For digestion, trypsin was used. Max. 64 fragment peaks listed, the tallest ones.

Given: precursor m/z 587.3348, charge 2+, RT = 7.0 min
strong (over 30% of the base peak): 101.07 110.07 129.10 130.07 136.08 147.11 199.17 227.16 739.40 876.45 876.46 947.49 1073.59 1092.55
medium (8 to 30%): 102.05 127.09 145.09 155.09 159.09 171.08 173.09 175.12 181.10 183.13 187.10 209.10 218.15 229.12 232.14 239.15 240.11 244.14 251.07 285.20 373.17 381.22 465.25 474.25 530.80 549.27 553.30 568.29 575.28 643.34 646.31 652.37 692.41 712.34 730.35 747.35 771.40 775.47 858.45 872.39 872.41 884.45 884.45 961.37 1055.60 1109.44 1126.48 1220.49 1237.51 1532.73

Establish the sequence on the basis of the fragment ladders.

The 2+ precursor at m/z 587.3348 corresponds to a neutral mass of 1172.655 Da.

y ladder from the C-terminus, baseline water + proton = 19.018:
y2 218.15: +199.13 = a gap consistent with A + K
y3 381.22: +163.07 = Y
y5 553.30: +172.08 = a gap consistent with A + T
y6 652.37: +99.07 = V
y7 739.40: +87.03 = S
y8 876.46: +137.06 = H
y9 947.49: +71.03 = A
From: last y ion; to: whole peptide (MH+); difference: 226.17 = perhaps L/I + L/I

These singly charged ions give only part of the sequence: [226.17 Da]AHSV[172.08 Da]Y[199.13 Da].

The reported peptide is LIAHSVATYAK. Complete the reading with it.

- LI: calculated 226.168, observed 226.17
- AT: calculated 172.085, observed 172.08
- AK: calculated 199.132, observed 199.13
Total: 1172.655 Da calculated, 1172.655 Da from the precursor.

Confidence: 99%
Peaks accounted for:
immonium H 110.07
immonium Y 136.08
y(2) 218.15
y(3) 381.22
y(9)-H2O^2 465.25
y(9)^2 474.25
y(10)^2 530.80
y(5) 553.30
y(6) 652.37
b(7) 692.41
y(7) 739.40
y(8)-H2O 858.45
y(8) 876.46
y(9) 947.49